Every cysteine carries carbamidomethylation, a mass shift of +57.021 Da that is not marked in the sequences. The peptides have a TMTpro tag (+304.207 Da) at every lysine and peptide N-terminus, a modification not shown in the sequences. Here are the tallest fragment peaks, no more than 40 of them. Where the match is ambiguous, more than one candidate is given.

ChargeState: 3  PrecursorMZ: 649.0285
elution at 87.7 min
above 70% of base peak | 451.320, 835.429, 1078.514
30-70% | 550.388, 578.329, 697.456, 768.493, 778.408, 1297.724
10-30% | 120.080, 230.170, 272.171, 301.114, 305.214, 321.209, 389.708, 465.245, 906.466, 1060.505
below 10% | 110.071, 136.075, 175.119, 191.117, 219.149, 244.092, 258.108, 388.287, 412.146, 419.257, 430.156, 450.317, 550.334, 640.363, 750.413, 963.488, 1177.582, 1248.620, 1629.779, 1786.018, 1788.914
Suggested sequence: CLAEGAGDVAFVK
P(correct): 99%
Other possibilities: none
Mods: only the fixed ones | Theoretical neutral mass: 1944.0636 Da | Mass error: +0.0 ppm | Source protein: Melanotransferrin (Meltf, Q9R0R1) | Location: 216-228 | Species: Mus musculus | Observed mass: 1944.064 Da
Fragment assignments:
mz,ion
451.320,y1
550.388,y2
697.456,y3
768.493,y4
465.245,b1
578.329,b2
778.408,b4
835.429,b5
906.466,b6
963.488,b7
1078.514,b8
1177.582,b9
1248.620,b10
1060.505,b8-H2O
550.334,a2
750.413,a4
244.092,internal-AGD
258.108,internal-AEG
301.114,internal-GAGD
120.080,imm F
305.214,intact tag

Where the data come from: The analysed material came from Mus musculus. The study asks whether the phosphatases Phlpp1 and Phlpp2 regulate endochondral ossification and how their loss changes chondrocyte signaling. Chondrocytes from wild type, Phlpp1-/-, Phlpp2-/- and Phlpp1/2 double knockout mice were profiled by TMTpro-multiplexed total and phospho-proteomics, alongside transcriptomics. Sample conditions: material: chondrocytes; extract: total protein (unenriched); fraction: 04. Proteolytic enzyme: trypsin. The instrument in this experiment was Orbitrap Fusion Lumos.